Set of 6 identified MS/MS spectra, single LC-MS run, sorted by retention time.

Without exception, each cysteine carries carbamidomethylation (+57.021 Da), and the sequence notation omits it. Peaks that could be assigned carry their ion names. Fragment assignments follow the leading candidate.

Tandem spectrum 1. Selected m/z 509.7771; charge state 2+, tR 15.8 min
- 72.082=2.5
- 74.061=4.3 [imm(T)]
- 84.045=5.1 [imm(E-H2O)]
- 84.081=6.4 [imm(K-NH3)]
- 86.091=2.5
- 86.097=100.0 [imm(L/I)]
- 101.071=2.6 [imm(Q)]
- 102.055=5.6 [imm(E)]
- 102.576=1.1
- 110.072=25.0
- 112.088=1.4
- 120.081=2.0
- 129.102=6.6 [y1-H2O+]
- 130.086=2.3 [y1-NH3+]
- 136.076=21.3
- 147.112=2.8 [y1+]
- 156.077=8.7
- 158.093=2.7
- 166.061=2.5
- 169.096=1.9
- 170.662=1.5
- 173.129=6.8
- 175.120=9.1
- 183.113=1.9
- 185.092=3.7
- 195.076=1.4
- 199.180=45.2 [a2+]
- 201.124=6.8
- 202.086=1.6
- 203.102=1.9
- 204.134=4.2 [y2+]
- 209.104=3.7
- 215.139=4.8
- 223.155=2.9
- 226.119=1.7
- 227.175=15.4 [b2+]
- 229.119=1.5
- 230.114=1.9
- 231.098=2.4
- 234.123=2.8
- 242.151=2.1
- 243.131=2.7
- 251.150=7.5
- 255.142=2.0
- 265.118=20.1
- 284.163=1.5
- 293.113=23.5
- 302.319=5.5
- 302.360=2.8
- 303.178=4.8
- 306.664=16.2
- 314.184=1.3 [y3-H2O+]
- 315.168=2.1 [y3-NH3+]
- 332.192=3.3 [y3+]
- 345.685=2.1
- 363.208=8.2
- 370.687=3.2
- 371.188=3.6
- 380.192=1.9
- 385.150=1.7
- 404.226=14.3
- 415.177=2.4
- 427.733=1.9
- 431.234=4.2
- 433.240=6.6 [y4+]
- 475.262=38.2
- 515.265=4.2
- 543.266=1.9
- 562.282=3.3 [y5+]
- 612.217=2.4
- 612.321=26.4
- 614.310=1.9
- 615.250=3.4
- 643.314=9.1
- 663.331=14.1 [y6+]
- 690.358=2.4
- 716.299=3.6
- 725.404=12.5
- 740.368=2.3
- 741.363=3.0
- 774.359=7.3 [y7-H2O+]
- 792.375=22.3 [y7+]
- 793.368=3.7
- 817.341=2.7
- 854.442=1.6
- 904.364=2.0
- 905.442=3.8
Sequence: LLETETQGK [fairly high]
Calculated monoisotopic mass: 1017.5342 Da | Precursor mass error: +5.3 ppm | Source protein: Vacuolar ATP synthase subunit G (QR46_3603, A0A132NQY8) | Protein positions: 11-19
Apparently also in the isolation window: YELHATGAR, charge 2, m/z 509.26; its peaks: y1+ 175.120, b2+ 293.113, y3+ 303.178, y4+ 404.226, y5+ 475.262, y6+ 612.321, y7+ 725.404, y8+ 854.442

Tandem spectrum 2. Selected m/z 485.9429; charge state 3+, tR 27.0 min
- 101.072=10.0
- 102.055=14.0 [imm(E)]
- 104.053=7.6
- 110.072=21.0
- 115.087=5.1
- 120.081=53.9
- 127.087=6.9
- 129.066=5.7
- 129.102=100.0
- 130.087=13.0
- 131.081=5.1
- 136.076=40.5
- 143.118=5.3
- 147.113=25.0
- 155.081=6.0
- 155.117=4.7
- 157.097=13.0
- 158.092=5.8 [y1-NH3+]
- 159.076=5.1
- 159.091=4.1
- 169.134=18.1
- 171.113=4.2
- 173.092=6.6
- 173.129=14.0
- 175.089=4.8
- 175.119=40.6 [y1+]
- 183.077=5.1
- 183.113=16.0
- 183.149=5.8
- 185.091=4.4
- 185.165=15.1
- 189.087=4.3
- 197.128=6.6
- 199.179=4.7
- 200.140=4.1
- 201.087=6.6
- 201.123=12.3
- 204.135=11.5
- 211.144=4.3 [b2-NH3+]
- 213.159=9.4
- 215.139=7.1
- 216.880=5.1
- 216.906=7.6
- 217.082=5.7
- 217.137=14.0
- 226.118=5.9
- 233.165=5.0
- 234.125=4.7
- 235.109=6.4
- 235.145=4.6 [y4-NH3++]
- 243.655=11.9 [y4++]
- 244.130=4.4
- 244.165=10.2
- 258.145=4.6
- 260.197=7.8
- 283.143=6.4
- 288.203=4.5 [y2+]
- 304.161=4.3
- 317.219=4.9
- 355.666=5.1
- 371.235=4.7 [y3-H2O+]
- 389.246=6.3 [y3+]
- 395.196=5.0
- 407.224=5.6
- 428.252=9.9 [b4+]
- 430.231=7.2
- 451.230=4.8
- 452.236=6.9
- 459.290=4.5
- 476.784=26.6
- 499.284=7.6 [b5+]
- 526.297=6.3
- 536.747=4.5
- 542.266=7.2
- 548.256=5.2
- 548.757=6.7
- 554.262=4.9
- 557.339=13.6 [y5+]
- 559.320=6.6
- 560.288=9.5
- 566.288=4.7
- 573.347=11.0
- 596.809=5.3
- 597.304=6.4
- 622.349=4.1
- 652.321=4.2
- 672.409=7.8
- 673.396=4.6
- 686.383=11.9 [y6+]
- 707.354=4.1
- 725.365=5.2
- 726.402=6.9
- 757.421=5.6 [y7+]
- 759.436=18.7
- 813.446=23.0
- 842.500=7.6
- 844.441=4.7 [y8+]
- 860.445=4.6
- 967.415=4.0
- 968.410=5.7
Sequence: KVAEAISAEAPTIR [fairly high]
Calculated monoisotopic mass: 1454.8093 Da | Precursor mass error: -1.7 ppm

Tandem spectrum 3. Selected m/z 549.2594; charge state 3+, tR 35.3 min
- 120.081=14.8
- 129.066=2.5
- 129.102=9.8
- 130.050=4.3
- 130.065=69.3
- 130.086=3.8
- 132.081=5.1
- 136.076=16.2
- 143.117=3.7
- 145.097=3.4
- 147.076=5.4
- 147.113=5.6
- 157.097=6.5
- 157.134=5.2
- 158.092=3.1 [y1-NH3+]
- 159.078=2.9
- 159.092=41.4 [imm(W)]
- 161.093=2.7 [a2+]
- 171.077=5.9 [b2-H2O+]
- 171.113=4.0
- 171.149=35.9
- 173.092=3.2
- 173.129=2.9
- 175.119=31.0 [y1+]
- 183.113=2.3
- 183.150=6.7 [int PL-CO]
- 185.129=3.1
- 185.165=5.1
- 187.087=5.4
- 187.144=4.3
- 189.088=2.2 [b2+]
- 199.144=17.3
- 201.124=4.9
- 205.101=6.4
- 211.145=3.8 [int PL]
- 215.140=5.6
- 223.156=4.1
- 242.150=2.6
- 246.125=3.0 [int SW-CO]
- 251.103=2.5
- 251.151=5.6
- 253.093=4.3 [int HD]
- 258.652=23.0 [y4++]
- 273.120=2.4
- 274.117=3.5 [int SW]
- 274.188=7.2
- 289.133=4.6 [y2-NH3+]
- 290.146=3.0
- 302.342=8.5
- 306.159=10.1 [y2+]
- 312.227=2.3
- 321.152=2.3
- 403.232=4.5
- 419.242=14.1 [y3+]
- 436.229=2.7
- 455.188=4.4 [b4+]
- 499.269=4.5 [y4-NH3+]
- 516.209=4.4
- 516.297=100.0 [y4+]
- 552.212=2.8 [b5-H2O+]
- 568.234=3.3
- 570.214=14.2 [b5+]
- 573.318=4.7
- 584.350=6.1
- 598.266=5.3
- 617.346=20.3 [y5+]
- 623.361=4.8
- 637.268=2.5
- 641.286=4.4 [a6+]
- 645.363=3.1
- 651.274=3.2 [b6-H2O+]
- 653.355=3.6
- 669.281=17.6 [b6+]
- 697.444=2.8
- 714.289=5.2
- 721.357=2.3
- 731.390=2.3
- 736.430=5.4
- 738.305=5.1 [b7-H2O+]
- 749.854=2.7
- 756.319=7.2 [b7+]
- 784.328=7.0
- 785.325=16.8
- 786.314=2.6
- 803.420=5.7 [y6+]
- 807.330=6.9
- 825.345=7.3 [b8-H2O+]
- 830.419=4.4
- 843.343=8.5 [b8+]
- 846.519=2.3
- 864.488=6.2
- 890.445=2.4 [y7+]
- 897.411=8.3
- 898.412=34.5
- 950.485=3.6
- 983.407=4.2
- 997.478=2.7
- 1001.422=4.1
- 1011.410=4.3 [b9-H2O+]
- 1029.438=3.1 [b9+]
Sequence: TSEHDVSSWTPLMR [high]
Calculated monoisotopic mass: 1644.7566 Da | Precursor mass error: -0.1 ppm

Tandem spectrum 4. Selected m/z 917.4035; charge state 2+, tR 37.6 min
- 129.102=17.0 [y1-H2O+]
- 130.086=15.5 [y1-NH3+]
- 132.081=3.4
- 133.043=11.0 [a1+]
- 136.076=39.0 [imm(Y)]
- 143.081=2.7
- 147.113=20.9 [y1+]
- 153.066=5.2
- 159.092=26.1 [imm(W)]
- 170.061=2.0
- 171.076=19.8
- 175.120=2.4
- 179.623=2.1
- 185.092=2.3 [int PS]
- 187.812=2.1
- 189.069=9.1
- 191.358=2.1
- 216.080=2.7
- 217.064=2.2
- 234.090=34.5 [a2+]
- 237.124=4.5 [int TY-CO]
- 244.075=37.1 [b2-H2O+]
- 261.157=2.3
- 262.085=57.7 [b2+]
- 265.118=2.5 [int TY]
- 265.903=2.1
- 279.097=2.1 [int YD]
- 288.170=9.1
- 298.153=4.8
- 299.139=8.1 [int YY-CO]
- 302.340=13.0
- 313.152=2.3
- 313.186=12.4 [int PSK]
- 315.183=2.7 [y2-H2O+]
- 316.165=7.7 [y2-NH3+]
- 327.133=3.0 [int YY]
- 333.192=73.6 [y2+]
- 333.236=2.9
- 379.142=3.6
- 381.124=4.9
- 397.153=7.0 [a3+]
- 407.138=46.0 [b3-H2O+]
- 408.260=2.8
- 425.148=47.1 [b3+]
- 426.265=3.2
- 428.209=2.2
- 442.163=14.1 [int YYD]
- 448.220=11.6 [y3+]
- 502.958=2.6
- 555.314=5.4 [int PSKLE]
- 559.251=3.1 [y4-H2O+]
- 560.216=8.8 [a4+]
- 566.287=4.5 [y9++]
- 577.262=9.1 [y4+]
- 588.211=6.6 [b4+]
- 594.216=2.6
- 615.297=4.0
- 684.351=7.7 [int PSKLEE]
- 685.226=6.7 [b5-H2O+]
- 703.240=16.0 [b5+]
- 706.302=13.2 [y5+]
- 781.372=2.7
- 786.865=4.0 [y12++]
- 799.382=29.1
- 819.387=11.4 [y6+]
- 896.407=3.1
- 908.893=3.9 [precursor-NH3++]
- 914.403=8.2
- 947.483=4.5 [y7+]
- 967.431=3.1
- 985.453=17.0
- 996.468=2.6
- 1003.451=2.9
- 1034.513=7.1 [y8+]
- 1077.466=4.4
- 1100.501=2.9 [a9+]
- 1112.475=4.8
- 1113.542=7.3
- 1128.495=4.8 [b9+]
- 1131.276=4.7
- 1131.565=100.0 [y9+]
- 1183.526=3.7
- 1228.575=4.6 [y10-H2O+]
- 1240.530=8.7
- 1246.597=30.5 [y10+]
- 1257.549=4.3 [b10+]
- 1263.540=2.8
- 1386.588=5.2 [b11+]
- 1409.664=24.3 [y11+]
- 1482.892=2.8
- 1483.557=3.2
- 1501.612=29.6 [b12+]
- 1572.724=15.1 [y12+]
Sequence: CTYYDPSKLEEDWK [high]
Calculated monoisotopic mass: 1832.7927 Da | Precursor mass error: -0.1 ppm | Source protein: Protein Translation Elongation Factor 1B subunitbeta (EF-1Bb)/1-gamma (QR46_0983, A0A132NY55) | Protein positions: 282-295

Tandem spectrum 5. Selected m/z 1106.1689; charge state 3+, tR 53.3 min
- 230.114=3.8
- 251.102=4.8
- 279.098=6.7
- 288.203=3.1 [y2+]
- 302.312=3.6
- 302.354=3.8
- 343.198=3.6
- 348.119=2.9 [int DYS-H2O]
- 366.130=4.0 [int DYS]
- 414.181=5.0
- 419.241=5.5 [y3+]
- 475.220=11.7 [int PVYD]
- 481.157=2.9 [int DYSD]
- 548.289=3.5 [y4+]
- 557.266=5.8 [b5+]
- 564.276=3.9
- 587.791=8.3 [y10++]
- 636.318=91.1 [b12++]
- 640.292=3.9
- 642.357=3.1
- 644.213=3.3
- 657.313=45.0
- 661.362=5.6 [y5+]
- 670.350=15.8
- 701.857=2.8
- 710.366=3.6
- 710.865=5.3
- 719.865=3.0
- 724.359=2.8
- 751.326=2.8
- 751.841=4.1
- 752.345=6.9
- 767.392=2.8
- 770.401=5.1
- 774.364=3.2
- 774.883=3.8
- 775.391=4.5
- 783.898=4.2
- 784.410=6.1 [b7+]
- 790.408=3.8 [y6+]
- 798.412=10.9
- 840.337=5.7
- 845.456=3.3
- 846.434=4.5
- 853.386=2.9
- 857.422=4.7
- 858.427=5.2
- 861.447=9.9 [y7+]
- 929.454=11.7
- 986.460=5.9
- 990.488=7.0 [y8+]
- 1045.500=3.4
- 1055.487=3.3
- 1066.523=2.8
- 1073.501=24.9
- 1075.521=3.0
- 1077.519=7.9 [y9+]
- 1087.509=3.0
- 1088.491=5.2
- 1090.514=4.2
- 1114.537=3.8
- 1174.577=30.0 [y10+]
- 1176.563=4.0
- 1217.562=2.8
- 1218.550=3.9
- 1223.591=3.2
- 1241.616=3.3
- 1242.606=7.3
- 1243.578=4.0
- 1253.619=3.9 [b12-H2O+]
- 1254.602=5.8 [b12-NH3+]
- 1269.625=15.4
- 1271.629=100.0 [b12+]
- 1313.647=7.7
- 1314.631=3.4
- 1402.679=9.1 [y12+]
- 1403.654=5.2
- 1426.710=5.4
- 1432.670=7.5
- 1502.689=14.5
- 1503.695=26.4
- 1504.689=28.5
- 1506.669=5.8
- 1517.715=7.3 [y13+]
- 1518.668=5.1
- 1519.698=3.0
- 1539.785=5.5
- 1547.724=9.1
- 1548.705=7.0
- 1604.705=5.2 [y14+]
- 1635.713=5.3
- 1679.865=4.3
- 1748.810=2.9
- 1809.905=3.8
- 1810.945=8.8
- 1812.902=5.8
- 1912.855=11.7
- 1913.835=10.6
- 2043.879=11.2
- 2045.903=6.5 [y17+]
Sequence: DRDGLVQM(+15.99)GSPVYDYSDMPPSEAELEMLR [high]
Calculated monoisotopic mass: 3315.4734 Da | Precursor mass error: +3.5 ppm | Source protein: Chromosome segregation protein SMC/ coiled-coil protein (QR46_4675, A0A132NNJ6) | Protein positions: 725-753

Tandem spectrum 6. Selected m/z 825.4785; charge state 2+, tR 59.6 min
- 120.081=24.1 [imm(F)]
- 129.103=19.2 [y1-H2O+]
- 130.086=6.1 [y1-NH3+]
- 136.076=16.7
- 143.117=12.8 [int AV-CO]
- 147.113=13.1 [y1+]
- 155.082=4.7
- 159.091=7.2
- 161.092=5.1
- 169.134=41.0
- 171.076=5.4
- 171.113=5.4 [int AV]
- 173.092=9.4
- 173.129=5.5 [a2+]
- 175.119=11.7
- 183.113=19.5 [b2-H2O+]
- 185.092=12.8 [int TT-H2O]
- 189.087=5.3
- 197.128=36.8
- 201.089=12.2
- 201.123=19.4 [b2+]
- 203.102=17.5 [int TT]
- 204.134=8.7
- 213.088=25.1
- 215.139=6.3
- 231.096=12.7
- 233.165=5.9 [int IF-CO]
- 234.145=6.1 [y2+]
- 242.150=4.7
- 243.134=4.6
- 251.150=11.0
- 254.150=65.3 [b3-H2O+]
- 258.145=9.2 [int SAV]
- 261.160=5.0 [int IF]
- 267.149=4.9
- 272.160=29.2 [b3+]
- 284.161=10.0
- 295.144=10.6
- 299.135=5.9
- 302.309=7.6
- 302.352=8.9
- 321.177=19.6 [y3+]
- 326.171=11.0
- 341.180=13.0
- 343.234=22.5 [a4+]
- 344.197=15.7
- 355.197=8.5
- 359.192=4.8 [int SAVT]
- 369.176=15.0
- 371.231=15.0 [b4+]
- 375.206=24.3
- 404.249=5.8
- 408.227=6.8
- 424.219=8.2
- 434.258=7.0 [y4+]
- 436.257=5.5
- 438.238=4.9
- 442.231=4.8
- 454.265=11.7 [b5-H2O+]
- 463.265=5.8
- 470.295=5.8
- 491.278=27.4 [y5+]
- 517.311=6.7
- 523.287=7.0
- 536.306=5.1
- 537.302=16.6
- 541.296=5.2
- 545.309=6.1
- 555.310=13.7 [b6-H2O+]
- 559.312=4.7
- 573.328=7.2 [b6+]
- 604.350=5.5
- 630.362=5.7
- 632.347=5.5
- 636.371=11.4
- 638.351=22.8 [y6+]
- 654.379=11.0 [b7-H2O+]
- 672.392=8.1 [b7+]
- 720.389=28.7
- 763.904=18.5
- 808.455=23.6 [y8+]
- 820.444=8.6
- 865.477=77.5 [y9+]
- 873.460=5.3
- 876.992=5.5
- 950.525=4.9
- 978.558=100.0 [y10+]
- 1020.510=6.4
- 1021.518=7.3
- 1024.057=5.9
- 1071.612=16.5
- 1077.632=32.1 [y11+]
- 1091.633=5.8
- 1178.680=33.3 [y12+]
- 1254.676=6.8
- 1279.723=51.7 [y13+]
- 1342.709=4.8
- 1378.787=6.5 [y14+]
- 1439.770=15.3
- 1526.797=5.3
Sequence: LSAVTTVIGGIFGLSSK [high]
Calculated monoisotopic mass: 1648.9400 Da | Precursor mass error: +1.5 ppm | Source protein: Pyruvate dehydrogenase (Ferredoxin/flavodoxin-dependent) (QR46_1014, A0A132NY12) | Protein positions: 354-370

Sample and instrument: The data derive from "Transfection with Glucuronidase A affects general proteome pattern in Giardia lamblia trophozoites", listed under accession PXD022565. The sample under study is from Giardia duodenalis assemblage B. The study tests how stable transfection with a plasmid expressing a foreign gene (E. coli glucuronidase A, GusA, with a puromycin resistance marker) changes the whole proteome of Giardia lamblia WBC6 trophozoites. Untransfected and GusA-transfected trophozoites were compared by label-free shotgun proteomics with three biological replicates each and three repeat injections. The proteins underwent trypsin digestion. Measured on Q Exactive HF (HCD).